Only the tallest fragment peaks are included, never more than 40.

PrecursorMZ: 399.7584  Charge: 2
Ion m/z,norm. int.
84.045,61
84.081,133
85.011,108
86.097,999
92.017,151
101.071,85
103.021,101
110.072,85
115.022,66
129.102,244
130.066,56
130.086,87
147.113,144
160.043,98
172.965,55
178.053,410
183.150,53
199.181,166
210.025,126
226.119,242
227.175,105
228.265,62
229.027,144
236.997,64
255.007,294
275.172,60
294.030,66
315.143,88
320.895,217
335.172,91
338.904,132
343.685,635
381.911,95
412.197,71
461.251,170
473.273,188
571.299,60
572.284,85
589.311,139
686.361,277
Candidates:
#1 ILVPAGTK	probable, 90%
Modified residues: none
Precursor error: +1.4 ppm
Bonds covered: 3 of 7
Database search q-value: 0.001
What each peak is: y(1) (147.113), y(5) (473.273), b(2) (227.175), y(1)-H2O (129.102), y(1)-NH3 (130.086), a(2) (199.181), internal-PAG (226.119), imm(K-NH3) (84.081), imm(L/I) (86.097)

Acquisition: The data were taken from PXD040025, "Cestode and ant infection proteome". Species sampled: Temnothorax nylanderi. Digestion enzyme: trypsin. Instrument and fragmentation method: Q Exactive HF, HCD.